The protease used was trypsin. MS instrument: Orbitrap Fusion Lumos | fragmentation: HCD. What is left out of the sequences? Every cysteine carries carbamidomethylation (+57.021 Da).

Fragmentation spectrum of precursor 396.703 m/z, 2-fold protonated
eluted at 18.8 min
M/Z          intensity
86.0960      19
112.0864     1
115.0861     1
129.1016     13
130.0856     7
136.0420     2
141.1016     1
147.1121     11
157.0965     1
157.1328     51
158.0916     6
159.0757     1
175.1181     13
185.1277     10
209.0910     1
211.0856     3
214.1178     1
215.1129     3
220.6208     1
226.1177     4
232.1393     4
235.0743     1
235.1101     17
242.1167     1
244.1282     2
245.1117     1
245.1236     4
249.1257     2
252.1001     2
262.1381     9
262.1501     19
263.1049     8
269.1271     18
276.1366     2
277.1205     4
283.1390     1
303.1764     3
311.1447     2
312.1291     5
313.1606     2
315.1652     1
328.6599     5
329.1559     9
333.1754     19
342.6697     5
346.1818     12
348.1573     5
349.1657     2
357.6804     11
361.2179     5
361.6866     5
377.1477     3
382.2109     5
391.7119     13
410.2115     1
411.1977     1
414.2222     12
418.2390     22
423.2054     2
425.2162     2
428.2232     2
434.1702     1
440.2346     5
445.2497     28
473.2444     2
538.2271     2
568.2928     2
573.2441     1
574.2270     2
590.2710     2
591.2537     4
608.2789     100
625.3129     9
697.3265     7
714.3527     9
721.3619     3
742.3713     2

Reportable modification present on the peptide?
Reportable modification: yes; dioxidation on M3.

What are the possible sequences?
AIM[Dioxidation]VNGR (prob. 90%)

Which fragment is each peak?
y5 = 608.2789, a2 = 157.1328, y4 = 445.2497, L/I immonium = 86.0960, int. M[Dioxidation]V-CO = 235.1101, y1 = 175.1181, y3 = 346.1818, b2 = 185.1277, y3-NH3 = 329.1559, int. M[Dioxidation]V = 263.1049, y1-NH3 = 158.0916, b3 = 348.1573, int. IM[Dioxidation] = 277.1205, y5-NH3 = 591.2537, y2 = 232.1393, y6 = 721.3619, int. M[Dioxidation]VN = 377.1477, y2-NH3 = 215.1129, int. IM[Dioxidation]-CO = 249.1257, y4-NH3 = 428.2232, R-NH3 immonium = 112.0864, int. M[Dioxidation]VNG = 434.1702, int. VN = 214.1178

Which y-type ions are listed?
y1, y2, y3, y4, y5 and y6.